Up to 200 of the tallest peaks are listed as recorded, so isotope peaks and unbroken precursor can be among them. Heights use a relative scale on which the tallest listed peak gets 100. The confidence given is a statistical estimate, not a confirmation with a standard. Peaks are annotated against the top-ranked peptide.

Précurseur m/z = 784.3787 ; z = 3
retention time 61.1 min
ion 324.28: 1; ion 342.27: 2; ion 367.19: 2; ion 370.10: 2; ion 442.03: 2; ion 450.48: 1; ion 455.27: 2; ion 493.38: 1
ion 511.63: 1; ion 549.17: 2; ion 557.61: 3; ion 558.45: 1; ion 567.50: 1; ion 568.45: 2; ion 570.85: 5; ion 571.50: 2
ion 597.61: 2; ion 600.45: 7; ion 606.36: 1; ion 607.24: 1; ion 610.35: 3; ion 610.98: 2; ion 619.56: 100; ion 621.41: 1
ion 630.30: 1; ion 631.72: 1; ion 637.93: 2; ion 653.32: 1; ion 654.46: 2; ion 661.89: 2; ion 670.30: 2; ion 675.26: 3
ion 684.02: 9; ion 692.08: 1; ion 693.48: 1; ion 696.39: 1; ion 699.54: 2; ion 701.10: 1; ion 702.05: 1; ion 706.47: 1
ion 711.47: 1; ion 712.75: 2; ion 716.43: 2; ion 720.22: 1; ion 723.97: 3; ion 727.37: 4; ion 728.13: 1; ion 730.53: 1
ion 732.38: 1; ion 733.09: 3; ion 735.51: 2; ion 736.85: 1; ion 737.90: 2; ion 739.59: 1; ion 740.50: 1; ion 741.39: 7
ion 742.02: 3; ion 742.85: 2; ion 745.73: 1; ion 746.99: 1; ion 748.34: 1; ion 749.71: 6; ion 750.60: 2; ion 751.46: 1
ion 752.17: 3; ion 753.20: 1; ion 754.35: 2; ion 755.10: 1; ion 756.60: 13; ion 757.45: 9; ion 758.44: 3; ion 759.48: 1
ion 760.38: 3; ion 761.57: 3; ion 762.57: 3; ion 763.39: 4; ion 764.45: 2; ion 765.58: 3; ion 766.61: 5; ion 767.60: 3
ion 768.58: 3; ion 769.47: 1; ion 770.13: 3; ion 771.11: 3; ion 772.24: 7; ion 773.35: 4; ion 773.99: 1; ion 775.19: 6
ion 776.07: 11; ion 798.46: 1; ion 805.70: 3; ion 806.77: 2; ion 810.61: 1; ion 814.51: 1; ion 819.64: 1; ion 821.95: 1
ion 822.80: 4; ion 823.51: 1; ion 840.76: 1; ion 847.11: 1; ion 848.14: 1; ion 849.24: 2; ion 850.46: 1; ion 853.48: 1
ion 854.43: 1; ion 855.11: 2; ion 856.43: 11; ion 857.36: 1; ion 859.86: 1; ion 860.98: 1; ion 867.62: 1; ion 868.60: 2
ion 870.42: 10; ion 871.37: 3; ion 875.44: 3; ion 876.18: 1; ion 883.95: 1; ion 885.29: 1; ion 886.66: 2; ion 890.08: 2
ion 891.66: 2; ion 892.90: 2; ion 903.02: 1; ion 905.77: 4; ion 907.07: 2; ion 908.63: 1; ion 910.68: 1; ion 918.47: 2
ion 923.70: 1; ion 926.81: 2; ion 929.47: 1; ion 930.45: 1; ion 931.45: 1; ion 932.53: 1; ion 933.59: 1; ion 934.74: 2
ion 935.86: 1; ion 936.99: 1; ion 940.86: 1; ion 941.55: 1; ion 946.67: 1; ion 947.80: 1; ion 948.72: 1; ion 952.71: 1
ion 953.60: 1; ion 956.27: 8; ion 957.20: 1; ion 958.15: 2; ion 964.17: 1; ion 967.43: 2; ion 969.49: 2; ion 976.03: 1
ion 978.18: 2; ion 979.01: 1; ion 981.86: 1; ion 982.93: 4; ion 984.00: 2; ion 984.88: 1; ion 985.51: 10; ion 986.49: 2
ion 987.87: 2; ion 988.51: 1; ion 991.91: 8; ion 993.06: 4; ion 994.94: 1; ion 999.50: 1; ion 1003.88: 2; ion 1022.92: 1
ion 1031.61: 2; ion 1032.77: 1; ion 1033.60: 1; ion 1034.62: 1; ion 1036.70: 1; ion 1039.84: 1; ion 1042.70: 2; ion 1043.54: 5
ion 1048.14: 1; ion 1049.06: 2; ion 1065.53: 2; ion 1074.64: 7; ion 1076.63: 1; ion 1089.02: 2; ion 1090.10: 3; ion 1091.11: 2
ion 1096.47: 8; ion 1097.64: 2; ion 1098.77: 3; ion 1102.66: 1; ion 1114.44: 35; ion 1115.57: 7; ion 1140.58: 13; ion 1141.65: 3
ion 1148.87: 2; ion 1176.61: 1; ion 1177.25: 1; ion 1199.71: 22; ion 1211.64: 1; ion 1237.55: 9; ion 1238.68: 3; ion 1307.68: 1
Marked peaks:
* 570.85 = y10++
* 619.56 = y11++
* 684.02 = y12++
* 870.42 = b7+
* 871.37 = b7+ isotope
* 985.51 = b8+
* 986.49 = b8+ isotope
* 1043.54 = y9+
* 1074.64 = b18++
* 1096.47 = b9-H2O+
* 1097.64 = b9-H2O+ isotope
* 1114.44 = b9+
* 1115.57 = b9+ isotope
* 1140.58 = y10+
* 1141.65 = y10+ isotope
* 1237.55 = y11+
* 1238.68 = y11+ isotope
Best candidate: (ac)-SEEKQILDEPPPSYESLYGK (near certain, 98%)
Mass error: -3.1 ppm; Intensity explained: 36%; Bonds covered: 6 of 19; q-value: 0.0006; Residues whose order the peaks leave open: S1-L7, P12-Y18, G19-K20

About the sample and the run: Sample: Magallana gigas. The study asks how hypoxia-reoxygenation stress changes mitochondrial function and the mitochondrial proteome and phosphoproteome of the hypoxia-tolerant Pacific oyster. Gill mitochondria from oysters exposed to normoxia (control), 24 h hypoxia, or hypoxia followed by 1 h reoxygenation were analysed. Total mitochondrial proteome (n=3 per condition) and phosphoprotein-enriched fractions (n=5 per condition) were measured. Sample details: material: gill mitochondria. Digested with trypsin. Fragmentation = CID. Fragment m/z values are accurate only to about 0.5.